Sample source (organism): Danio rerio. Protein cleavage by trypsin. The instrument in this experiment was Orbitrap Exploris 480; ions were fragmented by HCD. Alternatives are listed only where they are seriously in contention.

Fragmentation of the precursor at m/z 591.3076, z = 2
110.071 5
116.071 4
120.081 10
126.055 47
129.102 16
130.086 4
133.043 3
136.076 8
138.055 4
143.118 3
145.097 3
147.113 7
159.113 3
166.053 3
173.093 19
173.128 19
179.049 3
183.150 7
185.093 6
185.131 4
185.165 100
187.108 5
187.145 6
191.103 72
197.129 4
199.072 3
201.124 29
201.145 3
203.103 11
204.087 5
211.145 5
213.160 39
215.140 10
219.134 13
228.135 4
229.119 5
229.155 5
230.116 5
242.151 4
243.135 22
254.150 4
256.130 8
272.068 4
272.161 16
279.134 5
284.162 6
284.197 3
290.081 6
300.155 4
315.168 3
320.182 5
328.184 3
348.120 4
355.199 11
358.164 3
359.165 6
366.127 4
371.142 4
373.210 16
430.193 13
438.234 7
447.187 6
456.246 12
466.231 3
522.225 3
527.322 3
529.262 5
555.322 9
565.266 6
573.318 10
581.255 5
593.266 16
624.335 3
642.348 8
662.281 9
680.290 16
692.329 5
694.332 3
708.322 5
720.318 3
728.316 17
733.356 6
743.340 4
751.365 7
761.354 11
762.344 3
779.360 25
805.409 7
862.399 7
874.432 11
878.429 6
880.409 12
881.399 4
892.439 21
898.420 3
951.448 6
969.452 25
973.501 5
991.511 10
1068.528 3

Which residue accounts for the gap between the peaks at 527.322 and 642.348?
The gap amounts to 115.026; the matching residue is aspartate (D) at residue mass 115.027.

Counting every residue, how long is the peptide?
It has 11 residues.

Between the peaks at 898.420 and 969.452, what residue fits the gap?
The separation is 71.032, consistent with alanine (A) at residue mass 71.037.

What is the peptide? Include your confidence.
IVADKDYSVTA
Estimated confidence: very high

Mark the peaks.
imm(Y) 136.08
y2-H2O 173.09
a2 185.17
y2 191.10
b2 213.16
y3-H2O 272.16
b3 284.20
int. ADK 315.17
int. DYS-H2O 348.12
int. DYS 366.13
int. ADKD 430.19
b5 527.32
b6-H2O 624.34
b6 642.35
b7 805.41
b8-H2O 874.43
y8-H2O 880.41
b8 892.44
y8 898.42
y9-H2O 951.45
y9 969.45
b9-H2O 973.50
b9 991.51
y10 1068.53

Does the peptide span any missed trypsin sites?
The enzyme failed to cut after K5, giving a count of 1.

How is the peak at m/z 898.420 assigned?
The signal at m/z 898.420 is annotated y8: the last 8 residues (DKDYSVTA), charge 1+.

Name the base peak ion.
The peak at m/z 185.165 is assigned to a2, which represents the first 2 residues (IV), charge 1+, minus CO.